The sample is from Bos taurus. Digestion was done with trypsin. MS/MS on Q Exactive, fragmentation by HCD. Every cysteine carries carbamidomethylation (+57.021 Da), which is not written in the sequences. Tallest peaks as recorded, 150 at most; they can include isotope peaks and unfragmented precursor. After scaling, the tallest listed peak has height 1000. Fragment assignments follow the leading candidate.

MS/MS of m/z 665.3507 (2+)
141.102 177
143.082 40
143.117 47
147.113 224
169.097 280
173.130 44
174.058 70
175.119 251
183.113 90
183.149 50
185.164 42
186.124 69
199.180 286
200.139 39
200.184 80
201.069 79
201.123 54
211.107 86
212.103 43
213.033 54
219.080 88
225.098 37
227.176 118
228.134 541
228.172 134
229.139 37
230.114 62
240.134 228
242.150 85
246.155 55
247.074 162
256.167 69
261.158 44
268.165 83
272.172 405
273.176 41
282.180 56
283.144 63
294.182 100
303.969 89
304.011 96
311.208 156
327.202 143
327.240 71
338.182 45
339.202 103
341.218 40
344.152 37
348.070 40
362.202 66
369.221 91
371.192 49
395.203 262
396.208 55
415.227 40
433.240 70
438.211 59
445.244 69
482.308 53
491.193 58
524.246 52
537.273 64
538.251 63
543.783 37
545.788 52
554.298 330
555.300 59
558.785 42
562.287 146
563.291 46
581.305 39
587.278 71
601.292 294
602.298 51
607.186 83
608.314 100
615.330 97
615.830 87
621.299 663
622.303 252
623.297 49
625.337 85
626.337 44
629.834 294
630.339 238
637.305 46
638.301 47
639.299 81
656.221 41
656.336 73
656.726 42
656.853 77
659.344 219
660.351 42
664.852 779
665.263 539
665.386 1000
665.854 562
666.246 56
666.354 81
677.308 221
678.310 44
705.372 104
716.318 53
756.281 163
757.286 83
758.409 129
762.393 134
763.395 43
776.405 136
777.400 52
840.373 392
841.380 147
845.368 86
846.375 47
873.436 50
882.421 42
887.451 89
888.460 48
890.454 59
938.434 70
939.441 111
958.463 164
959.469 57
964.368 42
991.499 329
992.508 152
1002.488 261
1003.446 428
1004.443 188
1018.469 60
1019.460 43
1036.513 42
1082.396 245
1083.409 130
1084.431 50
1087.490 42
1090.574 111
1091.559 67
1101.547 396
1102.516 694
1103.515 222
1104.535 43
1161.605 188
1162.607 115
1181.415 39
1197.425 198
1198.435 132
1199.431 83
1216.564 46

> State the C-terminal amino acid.
K (lysine).

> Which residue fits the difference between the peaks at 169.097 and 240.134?
Observed 71.037, residue mass 71.037, matched to alanine (A).

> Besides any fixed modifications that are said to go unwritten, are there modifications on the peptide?
None to report.

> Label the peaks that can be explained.
147.113: y1, 294.182: y2, 554.298: y4, 625.337: y5, 762.393: y6, 890.454: y7, 991.499: y8, 1090.574: y9, 545.788: y9²⁺, 1161.605: y10, 581.305: y10²⁺, 629.834: y11²⁺, 169.097: b2, 240.134: b3, 339.202: b4, 705.372: b7, 776.405: b8, 1036.513: b10, 537.273: y4-NH3, 608.314: y5-NH3, 873.436: y7-NH3, 141.102: a2, 311.208: a4, 268.165: PAV internal, 438.211: TQHA internal, 555.300: y4+i, 626.337: y5+i, 630.339: y11²⁺+i, 763.395: y6+i, 992.508: y8+i, 1162.607: y10+i

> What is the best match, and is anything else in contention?
APAVTQHAPYFK
Certainty: 99%
Competing matches: -